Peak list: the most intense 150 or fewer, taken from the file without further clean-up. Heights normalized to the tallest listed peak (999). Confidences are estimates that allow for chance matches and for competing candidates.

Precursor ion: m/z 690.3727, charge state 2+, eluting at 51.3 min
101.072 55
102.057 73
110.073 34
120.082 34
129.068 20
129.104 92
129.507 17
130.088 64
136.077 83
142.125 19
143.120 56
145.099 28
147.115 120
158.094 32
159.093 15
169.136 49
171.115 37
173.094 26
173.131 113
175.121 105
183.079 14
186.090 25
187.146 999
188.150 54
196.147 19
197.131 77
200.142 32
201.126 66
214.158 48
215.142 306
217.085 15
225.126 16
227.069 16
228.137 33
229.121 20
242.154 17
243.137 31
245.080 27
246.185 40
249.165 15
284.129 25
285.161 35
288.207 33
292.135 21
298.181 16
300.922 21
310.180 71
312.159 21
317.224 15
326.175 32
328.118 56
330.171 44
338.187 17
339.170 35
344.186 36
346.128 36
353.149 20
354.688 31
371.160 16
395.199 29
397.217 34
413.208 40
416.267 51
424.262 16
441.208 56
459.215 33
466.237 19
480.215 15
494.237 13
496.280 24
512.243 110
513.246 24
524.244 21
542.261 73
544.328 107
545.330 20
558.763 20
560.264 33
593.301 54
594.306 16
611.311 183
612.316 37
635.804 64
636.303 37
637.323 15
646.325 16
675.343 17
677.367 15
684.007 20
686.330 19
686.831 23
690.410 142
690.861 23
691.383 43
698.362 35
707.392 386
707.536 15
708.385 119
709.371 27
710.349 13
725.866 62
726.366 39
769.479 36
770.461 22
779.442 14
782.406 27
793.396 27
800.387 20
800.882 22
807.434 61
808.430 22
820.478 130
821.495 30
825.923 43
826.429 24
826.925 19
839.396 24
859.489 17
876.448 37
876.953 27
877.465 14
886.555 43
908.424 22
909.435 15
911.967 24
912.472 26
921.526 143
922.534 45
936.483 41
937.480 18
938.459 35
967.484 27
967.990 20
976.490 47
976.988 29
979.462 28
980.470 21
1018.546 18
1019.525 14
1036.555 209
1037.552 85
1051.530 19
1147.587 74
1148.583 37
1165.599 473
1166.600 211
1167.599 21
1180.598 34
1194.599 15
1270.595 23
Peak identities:
101.072 Imm-Q
102.057 Imm-E
136.077 Imm-Y
158.094 y1-NH3+
175.121 y1+
187.146 a2+
188.150 a2+ iso1
197.131 b2-H2O+
214.158 internal QL-CO
215.142 b2+
217.085 internal DT
225.126 internal IE-H2O
227.069 internal ED-H2O
242.154 internal QL
243.137 internal IE
245.080 internal ED
288.207 y2+
292.135 internal YQ
312.159 internal DTI-H2O
326.175 b3-H2O+
328.118 internal EDT-H2O
330.171 internal DTI
344.186 b3+
346.128 internal EDT
416.267 y3+
441.208 b4-H2O+
459.215 b4+
544.328 y4+
545.330 y4+ iso1
560.264 b5+
707.392 y5+
820.478 y6+
921.526 y7+
922.534 y7+ iso1
1018.546 y8-H2O+
1019.525 y8-NH3+
1036.555 y8+
1037.552 y8+ iso1
1147.587 y9-H2O+
1148.583 y9-H2O+ iso1
1165.599 y9+
1166.600 y9+ iso1
1167.599 y9+ iso2
Candidate: TIEDTIYQQLR
Confidence: very strong, 99%
Modifications: none
Theoretical neutral mass: 1378.7092 Da
Bond coverage: 9 of 10
Observed mass: 1378.731 Da
Order not fixed by the main ion series: T1-I2

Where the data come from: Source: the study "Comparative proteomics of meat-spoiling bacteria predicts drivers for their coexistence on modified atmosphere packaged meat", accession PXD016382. The sample: material: bacterial cells; medium: meat simulation medium; time: exponential growth phase. The digesting enzyme was trypsin. Instrument = Q Exactive HF-X; fragmentation = HCD.